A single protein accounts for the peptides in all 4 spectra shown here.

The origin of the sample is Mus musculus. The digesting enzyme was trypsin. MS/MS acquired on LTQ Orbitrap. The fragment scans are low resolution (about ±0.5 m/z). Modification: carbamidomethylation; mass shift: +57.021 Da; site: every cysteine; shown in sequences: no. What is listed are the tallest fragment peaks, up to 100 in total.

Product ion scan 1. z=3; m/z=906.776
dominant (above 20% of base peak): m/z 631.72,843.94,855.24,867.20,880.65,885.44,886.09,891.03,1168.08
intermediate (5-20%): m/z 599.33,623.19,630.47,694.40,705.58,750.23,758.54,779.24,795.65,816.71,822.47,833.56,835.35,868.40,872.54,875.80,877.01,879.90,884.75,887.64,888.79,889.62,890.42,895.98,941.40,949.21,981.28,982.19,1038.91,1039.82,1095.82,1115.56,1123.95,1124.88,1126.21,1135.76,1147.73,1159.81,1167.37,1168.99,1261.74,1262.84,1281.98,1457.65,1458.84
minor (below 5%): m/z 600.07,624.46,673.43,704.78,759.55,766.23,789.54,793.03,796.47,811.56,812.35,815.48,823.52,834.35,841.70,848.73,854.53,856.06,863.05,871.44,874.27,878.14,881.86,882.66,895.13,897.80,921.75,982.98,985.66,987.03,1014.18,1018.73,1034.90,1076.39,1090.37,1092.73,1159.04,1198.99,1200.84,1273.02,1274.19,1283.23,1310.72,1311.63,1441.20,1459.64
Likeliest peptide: GVDLSGNDFKGGYFPENVKAM(+15.99)TSLR
Match confidence: 0.99
Peak assignments: 694.40 y6, 822.47 y7, 1261.74 y11, 631.72 y11 2+, 981.28 y17 2+, 1095.82 y19 2+, 816.71 y22 3+, 1310.72 b13, 1457.65 b14, 1039.82 b20-H2O 2+, 823.52 y7 iso1, 1262.84 y11 iso1, 1311.63 b13 iso1, 1458.84 b14 iso1

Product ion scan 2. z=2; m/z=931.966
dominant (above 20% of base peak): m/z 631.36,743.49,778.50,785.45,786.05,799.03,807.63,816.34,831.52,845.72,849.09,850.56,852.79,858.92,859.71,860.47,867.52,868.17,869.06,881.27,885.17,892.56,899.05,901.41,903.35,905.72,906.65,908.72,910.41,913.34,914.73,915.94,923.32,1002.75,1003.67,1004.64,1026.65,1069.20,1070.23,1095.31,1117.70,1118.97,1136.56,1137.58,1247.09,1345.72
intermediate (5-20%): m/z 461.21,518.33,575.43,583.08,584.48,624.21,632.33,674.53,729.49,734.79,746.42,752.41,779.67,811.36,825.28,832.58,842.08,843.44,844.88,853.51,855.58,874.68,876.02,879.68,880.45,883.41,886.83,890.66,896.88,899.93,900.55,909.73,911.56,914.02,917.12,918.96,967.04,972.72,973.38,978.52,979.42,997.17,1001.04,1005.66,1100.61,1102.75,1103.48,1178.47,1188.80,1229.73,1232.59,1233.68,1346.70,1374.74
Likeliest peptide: MTQQQENPKFLSHFK
Match confidence: 0.99
Peak assignments: 518.33 y4, 631.36 y5, 778.50 y6, 1003.67 y8, 1117.70 y9, 1374.74 y11, 746.42 b6, 860.47 b7, 1232.59 b10, 1345.72 b11, 1229.73 y10-NH3, 843.44 b7-NH3, 923.32 p-H2O 2+, 632.33 y5 iso1, 779.67 y6 iso1, 1004.64 y8 iso1, 1346.70 b11 iso1

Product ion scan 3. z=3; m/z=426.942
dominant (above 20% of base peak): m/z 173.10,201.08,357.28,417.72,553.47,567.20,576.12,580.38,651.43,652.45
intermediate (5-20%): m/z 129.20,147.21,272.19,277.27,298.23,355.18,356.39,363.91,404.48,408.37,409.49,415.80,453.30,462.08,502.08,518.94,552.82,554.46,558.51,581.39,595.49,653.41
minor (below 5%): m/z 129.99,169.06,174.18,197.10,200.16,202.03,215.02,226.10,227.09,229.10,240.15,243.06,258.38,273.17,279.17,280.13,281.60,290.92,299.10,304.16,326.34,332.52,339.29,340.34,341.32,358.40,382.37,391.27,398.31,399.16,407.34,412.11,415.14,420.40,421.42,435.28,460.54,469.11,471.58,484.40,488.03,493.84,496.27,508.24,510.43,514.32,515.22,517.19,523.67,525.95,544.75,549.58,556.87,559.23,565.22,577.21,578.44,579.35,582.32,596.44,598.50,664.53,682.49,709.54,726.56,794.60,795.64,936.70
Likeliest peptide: KNIKLEPVPLK
Match confidence: 0.99
Peak assignments: 147.21 y1, 357.28 y3, 553.47 y5, 277.27 y5 2+, 682.49 y6, 518.94 y9 2+, 576.12 y10 2+, 484.40 b4, 726.56 b6, 363.91 b6 2+, 580.38 b5-NH3, 355.18 b6-NH3 2+ or b6-H2O 2+, 567.20 b10 2+ or y10-H2O 2+, 358.40 y3 iso1, 554.46 y5 iso1, 581.39 b5-NH3 iso1

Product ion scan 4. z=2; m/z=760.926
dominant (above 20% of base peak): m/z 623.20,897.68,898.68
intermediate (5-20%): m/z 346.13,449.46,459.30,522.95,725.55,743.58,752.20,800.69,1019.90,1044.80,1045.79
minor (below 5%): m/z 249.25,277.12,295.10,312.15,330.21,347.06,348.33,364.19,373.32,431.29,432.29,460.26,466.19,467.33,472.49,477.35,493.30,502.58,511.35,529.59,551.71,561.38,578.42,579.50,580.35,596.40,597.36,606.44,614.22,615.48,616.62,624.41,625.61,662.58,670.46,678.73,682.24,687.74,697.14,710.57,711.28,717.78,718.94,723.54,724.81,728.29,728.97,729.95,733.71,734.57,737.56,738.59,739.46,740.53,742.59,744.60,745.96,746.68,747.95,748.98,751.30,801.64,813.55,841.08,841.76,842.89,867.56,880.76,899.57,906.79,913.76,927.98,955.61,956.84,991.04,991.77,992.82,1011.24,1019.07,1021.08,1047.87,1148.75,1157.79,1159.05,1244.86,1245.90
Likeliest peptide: FESLFPGKLEVVR
Match confidence: 0.99
Peak assignments: 615.48 y5, 743.58 y6, 800.69 y7, 897.68 y8, 1044.80 y9, 522.95 y9 2+, 579.50 y10 2+, 1244.86 y11, 623.20 y11 2+, 277.12 b2, 364.19 b3, 477.35 b4, 1148.75 b10, 725.55 y6-H2O, 459.30 b4-H2O, 606.44 b5-H2O, 596.40 a5, 449.46 y8 2+ or a4, 460.26 b4-H2O iso1, 616.62 y5 iso1, 744.60 y6 iso1, 801.64 y7 iso1, 898.68 y8 iso1, 1045.79 y9 iso1, 1245.90 y11 iso1

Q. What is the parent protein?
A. Protein flightless-1 homolog (Flii, Q9JJ28).

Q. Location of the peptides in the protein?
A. GVDLSGNDFKGGYFPENVKAMTSLR (12-36), KNIKLEPVPLK (628-638), FESLFPGKLEVVR (1010-1022), MTQQQENPKFLSHFK (1023-1037).

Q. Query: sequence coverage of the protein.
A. A total of 64 of 1271 residues (5%).